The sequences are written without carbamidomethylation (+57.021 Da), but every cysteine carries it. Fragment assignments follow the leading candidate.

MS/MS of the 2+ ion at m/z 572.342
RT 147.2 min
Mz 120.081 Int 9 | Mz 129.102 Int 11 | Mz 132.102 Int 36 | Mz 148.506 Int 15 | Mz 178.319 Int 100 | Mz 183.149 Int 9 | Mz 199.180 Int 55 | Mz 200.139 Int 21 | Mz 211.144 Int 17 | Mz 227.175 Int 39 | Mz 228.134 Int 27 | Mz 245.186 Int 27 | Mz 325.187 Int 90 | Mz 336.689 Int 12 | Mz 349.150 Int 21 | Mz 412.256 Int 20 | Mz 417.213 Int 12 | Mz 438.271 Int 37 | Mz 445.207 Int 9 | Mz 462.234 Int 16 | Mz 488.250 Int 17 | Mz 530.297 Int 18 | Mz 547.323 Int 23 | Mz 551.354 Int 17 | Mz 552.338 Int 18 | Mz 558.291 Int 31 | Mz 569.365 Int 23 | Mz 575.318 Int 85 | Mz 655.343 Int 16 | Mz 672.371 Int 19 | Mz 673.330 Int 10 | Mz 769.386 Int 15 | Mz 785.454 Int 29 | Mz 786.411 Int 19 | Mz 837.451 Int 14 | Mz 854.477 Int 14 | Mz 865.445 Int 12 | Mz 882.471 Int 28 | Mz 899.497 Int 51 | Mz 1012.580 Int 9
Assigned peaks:
- y1+, 132.102
- int(PL-CO), 183.149
- a2+, 199.180
- int(LN-CO), 200.139
- int(PL), 211.144
- b2+, 227.175
- int(LN), 228.134
- y2+, 245.186
- int(PLN), 325.187
- int(ANY), 349.150
- b4+, 412.256
- int(PLNI), 438.271
- int(IANY), 462.234
- int(NYPL), 488.250
- a5+, 547.323
- y5-NH3+, 552.338
- b5-NH3+, 558.291
- y5+, 569.365
- b5+, 575.318
- b6-NH3+, 655.343
- b6+, 672.371
- b7+, 785.454
- b8-NH3+, 882.471
- b8+, 899.497
- b9+, 1012.580
Interpretation: LIANYPLNIL (99%)
Mods: none
Elemental formula: C55H90N12O14
Intensity explained: 73%
Bond coverage: 7 of 9
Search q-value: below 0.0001
Measured neutral mass: 1142.669 Da

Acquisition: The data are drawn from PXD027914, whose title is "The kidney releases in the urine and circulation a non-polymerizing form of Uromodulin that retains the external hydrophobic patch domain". The protease here was trypsin. Which fragmentation method? HCD.